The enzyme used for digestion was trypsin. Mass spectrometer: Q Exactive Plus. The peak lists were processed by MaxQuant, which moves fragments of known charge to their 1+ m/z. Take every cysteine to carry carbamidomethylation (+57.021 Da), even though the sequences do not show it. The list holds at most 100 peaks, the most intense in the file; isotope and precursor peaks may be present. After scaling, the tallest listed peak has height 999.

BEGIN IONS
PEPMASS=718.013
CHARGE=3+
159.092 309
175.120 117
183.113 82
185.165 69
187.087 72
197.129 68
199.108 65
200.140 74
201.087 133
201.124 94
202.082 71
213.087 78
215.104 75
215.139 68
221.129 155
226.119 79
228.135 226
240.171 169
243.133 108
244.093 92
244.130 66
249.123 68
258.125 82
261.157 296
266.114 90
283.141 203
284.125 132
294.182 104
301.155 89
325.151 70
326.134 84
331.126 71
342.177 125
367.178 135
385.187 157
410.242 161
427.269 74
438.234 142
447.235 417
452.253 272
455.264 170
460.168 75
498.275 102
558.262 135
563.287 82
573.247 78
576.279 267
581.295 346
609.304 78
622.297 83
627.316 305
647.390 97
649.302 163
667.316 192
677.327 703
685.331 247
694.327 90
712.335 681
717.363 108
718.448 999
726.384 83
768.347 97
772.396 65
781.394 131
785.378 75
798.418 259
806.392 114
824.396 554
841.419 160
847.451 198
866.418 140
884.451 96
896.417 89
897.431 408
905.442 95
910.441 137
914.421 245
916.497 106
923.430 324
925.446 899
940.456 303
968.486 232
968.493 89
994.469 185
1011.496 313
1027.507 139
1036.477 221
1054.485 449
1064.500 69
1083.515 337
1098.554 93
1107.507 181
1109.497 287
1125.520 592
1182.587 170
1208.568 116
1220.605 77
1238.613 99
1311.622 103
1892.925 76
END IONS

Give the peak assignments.
261.157 is y2 | 447.235 is y3 | 576.279 is y4 | 677.327 is y5 | 824.396 is y6 | 925.446 is y7 | 1054.485 is y8 | 1125.520 is y9 | 1238.613 is y10 | 228.135 is b3 | 342.177 is b4 | 455.264 is b5 | 785.378 is b8 | 914.421 is b9 | 1027.507 is b10 | 1098.554 is b11 | 244.130 is y2-17 | 558.262 is y4-18 | 806.392 is y6-18 | 1036.477 is y8-18 | 1107.507 is y9-18 | 1220.605 is y10-18 | 325.151 is b4-17 | 438.234 is b5-17 | 768.347 is b8-17 | 896.417 is b9-18 | 1311.622 is b13-17 | 200.140 is a3 | 427.269 is a5 | 712.335 is parent-17^3+ | 183.113 is LS-18 internal | 201.087 is AE internal | 201.124 is LS internal | 202.082 is SN internal | 215.139 is EL-28 internal | 221.129 is TF-28 internal | 243.133 is EL internal | 244.093 is NE internal | 249.123 is TF internal | 331.126 is SNE internal | 460.168 is SNEE internal | 159.092 is imm. W

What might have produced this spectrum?
  GGLNLSNEELAETFTEWNK 0.99

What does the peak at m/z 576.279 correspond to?
m/z 576.279 is labelled y4, which refers to the last 4 residues (EWNK), charge 1+.

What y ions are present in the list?
y2, y3, y4, y5, y6, y7, y8, y9 and y10.

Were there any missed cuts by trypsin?
None present.